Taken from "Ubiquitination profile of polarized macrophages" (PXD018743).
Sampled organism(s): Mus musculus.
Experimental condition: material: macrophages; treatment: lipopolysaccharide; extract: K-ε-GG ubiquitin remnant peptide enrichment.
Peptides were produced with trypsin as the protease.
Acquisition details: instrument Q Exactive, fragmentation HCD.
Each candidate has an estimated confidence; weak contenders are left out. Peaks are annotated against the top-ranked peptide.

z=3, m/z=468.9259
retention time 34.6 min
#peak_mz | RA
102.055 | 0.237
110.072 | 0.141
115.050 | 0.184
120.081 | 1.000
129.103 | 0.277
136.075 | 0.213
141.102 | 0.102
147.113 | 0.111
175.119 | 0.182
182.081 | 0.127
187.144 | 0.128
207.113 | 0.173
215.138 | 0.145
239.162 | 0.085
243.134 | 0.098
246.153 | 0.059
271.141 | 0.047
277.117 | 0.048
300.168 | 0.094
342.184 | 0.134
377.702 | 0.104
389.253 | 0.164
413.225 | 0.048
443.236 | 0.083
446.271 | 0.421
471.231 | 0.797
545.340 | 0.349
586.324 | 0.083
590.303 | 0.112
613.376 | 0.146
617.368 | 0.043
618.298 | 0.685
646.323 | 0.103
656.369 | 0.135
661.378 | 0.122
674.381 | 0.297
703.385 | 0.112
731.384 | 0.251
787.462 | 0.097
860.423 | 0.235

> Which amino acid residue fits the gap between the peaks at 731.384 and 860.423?
The gap comes to 129.039. The residue that fits is glutamate (E), residue mass 129.043.

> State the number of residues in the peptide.
It contains 11 residues.

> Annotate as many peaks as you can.
Imm-E 102.055 | Imm-F 120.081 | y1-H2O 129.103 | y1 147.113 | internal LE-CO 215.138 | internal LE 243.134 | internal EF 277.117 | internal GK(gg) 300.168 | b3 342.184 | y2 389.253 | a4 443.236 | y3 446.271 | b4 471.231 | y4 545.340 | a5 590.303 | b5 618.298 | y5-H2O 656.369 | y5 674.381 | a6 703.385 | b6 731.384 | y6 787.462 | b7 860.423

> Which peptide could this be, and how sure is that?
RANEFLEVGK(gg)K (99%)

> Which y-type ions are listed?
y1, y2, y3, y4, y5 and y6.

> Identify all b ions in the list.
b3, b4, b5, b6 and b7.